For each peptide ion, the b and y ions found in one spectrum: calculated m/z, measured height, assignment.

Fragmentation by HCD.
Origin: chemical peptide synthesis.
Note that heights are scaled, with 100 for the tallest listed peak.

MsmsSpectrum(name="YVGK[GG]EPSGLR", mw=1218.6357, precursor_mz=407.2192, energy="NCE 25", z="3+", msms=[(175.119,6,"y1"),(263.139,20,"b2"),(265.158,31,"y5^2+"),(281.653,2,"b4^2+"),(288.203,2,"y2"),(345.224,13,"y3"),(432.257,21,"y4"),(450.749,21,"y7^2+"),(479.259,33,"y8^2+"),(528.793,12,"y9^2+"),(529.309,100,"y5"),(658.352,43,"y6"),(691.341,6,"b5")])

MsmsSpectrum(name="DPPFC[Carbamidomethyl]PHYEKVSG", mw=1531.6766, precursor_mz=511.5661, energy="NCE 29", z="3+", msms=[(163.071,7,"y2"),(213.087,14,"b2"),(262.140,2,"y3"),(310.140,2,"b3"),(390.235,2,"y4"),(410.203,5,"y7^2+"),(458.730,4,"y8^2+"),(519.277,2,"y5"),(538.745,8,"y9^2+"),(612.279,13,"y10^2+"),(660.806,100,"y11^2+"),(682.341,3,"y6"),(709.332,2,"y12^2+"),(819.400,2,"y7"),(916.452,12,"y8"),(1076.483,3,"y9")])

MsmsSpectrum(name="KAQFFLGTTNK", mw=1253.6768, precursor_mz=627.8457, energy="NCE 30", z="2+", msms=[(147.113,38,"y1"),(200.139,29,"b2"),(261.156,52,"y2"),(328.198,31,"b3"),(362.203,31,"y3"),(463.251,19,"y4"),(475.266,23,"b4"),(520.273,81,"y5"),(528.280,4,"y9^2+"),(622.335,29,"b5"),(633.357,58,"y6"),(735.419,38,"b6"),(780.425,67,"y7"),(792.440,12,"b7"),(893.488,19,"b8"),(927.493,77,"y8"),(994.536,21,"b9"),(1055.552,58,"y9"),(1108.579,21,"b10"),(1126.589,100,"y10")])

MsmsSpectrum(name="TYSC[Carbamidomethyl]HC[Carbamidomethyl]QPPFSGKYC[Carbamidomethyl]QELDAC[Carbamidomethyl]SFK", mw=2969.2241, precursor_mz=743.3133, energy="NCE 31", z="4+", msms=[(147.113,24,"y1"),(265.118,36,"b2"),(294.181,18,"y2"),(381.213,25,"y3"),(405.139,4,"b6^2+"),(469.168,14,"b7^2+"),(517.695,5,"b8^2+"),(541.244,27,"y4"),(612.281,52,"y5"),(646.290,18,"y16^3+"),(649.240,7,"b5"),(678.641,72,"y17^3+"),(727.308,45,"y6"),(774.845,9,"y12^2+"),(803.355,11,"y13^2+"),(809.271,18,"b6"),(820.357,9,"y20^3+"),(840.392,36,"y7"),(846.871,47,"y14^2+"),(902.712,22,"y22^3+"),(920.406,31,"y15^2+"),(937.329,61,"b7"),(957.066,5,"y23^3+"),(968.932,77,"y16^2+"),(969.435,100,"y8"),(1017.458,85,"y17^2+"),(1081.488,9,"y18^2+"),(1097.493,14,"y9"),(1161.503,7,"y19^2+"),(1230.032,4,"y20^2+"),(1257.524,23,"y10"),(1420.587,24,"y11"),(1692.736,4,"y14")])

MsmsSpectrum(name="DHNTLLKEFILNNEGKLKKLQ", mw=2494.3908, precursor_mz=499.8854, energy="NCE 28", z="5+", msms=[(147.076,5,"y1"),(253.093,11,"b2"),(260.160,4,"y2"),(353.217,3,"y9^3+"),(367.136,4,"b3"),(388.255,6,"y3"),(391.231,5,"y10^3+"),(407.779,20,"y7^2+"),(411.727,1,"b7^2+"),(428.926,7,"y11^3+"),(466.621,2,"y12^3+"),(468.184,15,"b4"),(472.300,12,"y8^2+"),(476.248,21,"b8^2+"),(516.350,4,"y4"),(529.322,45,"y9^2+"),(549.783,80,"b9^2+"),(581.268,15,"b5"),(586.343,100,"y10^2+"),(601.356,3,"y15^3+"),(606.325,45,"b10^2+"),(629.434,6,"y5"),(639.051,3,"y16^3+"),(642.885,36,"y11^2+"),(662.867,6,"b11^2+"),(694.352,33,"b6"),(699.427,1,"y12^2+"),(719.888,3,"b12^2+"),(814.551,4,"y7"),(822.447,3,"b7"),(951.489,3,"b8"),(1098.558,5,"b9")])

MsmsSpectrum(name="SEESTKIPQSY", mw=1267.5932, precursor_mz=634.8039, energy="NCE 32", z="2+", msms=[(182.081,42,"y1"),(217.082,85,"b2"),(269.113,48,"y2"),(346.124,19,"b3"),(397.172,6,"y3"),(433.157,4,"b4"),(494.225,100,"y4"),(534.204,7,"b5"),(544.267,3,"b10^2+"),(607.309,10,"y5"),(662.299,12,"b6"),(735.404,9,"y6"),(775.383,57,"b7"),(836.451,9,"y7"),(872.436,5,"b8"),(923.483,19,"y8"),(1000.495,12,"b9"),(1052.526,12,"y9"),(1087.527,4,"b10")])

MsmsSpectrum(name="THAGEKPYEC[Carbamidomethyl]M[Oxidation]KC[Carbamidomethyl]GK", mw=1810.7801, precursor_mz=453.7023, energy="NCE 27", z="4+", msms=[(147.113,2,"y1"),(204.134,3,"y2"),(239.114,63,"b2"),(310.151,15,"b3"),(312.659,4,"b6^2+"),(361.185,3,"b7^2+"),(364.165,9,"y3"),(367.172,9,"b4"),(396.833,60,"y9^3+"),(400.167,7,"y6^2+"),(439.531,3,"y10^3+"),(482.546,3,"y11^3+"),(492.260,5,"y4"),(496.215,28,"b5"),(501.553,11,"y12^3+"),(507.238,6,"b9^2+"),(525.232,100,"y13^3+"),(546.220,22,"y8^2+"),(555.899,5,"b14^3+"),(570.918,14,"y14^3+"),(587.253,3,"b10^2+"),(594.746,94,"y9^2+"),(624.310,12,"b6"),(658.793,6,"y10^2+"),(723.315,6,"y11^2+"),(751.825,3,"y12^2+"),(799.326,5,"y6"),(928.369,3,"y7")])